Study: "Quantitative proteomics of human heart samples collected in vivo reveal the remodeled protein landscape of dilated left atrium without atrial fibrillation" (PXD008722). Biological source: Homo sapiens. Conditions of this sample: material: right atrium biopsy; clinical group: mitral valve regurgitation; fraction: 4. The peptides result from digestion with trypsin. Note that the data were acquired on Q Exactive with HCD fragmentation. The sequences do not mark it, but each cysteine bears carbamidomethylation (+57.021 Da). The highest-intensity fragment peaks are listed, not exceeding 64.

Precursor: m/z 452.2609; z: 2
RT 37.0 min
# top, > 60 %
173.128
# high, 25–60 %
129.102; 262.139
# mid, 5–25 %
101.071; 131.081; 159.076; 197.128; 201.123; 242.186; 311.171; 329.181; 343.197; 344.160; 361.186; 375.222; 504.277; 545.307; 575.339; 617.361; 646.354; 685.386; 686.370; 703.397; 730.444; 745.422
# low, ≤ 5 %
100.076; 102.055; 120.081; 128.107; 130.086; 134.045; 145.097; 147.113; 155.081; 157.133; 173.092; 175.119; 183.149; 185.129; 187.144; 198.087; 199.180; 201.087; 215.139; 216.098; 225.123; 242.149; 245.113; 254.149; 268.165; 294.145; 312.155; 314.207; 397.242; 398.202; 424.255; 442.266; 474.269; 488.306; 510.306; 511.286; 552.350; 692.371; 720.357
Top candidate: SLQSLLKD
Est. probability: 0.99
Modifications: none
Theoretical neutral mass: 902.5073 Da
Error: -0.1 ppm
Intensity explained: 58%
Bonds covered: 6 of 7
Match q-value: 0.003
Explained peaks:
Imm-Q 101.071
y1 134.045
a2 173.128
int(QS-H2O) 198.087
b2 201.123
int(QS) 216.098
int(LQ) 242.149
int(LK) 242.186
y2-NH3 245.113
y2 262.139
b3-H2O 311.171
b3-NH3 312.155
int(SLL) 314.207
b3 329.181
y6-H2O²⁺ 343.197
y3 375.222
b4-H2O 398.202
int(LQSL) 442.266
y4 488.306
b5-H2O 511.286
y5 575.339
y6-H2O 685.386
y6-NH3 686.370
y6 703.397